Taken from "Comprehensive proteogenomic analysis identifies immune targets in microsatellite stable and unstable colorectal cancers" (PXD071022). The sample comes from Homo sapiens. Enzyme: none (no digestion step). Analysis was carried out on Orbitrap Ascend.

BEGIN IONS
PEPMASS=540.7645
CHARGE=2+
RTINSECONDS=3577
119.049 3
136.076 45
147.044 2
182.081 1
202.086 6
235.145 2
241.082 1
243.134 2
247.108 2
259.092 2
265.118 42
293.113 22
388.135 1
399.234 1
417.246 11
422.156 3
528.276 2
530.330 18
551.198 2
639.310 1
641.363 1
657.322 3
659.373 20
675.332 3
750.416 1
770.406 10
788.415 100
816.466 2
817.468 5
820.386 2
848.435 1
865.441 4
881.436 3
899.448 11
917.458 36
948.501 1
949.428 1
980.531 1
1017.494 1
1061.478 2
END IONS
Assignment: YEEEIREL (0.65); else YEEELREL (0.35)
The I/L forms fit the peaks equally well.
Assignments (top candidate): 417.246 y3 | 530.330 y4 | 659.373 y5 | 788.415 y6 | 917.458 y7 | 293.113 b2 | 422.156 b3 | 551.198 b4 | 820.386 b6 | 949.428 b7 | 243.134 y2-H2O | 399.234 y3-H2O | 641.363 y5-H2O | 770.406 y6-H2O | 899.448 y7-H2O | 265.118 a2 | 241.082 int EE-H2O | 259.092 int EE | 388.135 int EEE | 528.276 int EEIR | 136.076 imm(Y)